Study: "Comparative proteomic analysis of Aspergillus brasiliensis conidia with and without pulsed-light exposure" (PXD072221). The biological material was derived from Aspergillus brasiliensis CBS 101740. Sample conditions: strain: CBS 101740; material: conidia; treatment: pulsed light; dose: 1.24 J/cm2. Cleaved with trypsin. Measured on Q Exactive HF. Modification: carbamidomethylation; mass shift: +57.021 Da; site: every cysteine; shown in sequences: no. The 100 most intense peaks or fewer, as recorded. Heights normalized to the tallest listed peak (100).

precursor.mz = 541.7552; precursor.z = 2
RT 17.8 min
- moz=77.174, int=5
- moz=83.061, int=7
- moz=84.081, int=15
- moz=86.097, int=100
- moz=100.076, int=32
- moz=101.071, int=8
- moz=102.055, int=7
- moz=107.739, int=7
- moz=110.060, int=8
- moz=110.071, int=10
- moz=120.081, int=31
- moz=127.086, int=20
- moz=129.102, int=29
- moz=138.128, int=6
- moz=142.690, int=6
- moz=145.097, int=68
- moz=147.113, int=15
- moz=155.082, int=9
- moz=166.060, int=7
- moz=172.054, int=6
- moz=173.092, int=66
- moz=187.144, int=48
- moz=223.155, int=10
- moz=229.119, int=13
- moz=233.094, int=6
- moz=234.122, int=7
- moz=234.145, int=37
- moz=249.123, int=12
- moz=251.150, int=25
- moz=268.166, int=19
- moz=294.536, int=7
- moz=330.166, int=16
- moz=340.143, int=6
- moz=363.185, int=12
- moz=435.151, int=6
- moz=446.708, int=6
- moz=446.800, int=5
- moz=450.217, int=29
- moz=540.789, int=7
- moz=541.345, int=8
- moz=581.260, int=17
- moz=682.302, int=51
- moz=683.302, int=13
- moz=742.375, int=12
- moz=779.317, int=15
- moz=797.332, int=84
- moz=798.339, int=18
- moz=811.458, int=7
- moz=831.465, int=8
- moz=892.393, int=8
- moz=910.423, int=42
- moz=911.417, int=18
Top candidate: ATLDTMSESK 99%
Theoretical neutral mass: 1081.4961 Da; Precursor mass error: -0.3 ppm; Matched intensity: 68%; Cleavages seen: 8 of 9; Protein: Nephrocystin 3-like N-terminal domain-containing protein (ASPBRDRAFT_211648, A0A1L9U3L0); Residues: 1435-1444; Taxon: Aspergillus brasiliensis; Measured neutral mass: 1081.496 Da; Residues the ladder does not order: A1-T2
Fragment matches:
  147.113 y1
  234.145 y2
  363.185 y3
  450.217 y4
  581.260 y5
  682.302 y6
  797.332 y7
  910.423 y8
  173.092 b2
  129.102 y1-H2O
  779.317 y7-H2O
  892.393 y8-H2O
  446.708 y8-H2O++
  155.082 b2-H2O
  268.166 b3-H2O
  145.097 a2
  229.119 internal LD
  233.094 internal TM
  330.166 internal TLD
  435.151 internal DTMS
  84.081 Imm-K-NH3
  86.097 Imm-L/I
  102.055 Imm-E
  683.302 y6 iso1
  798.339 y7 iso1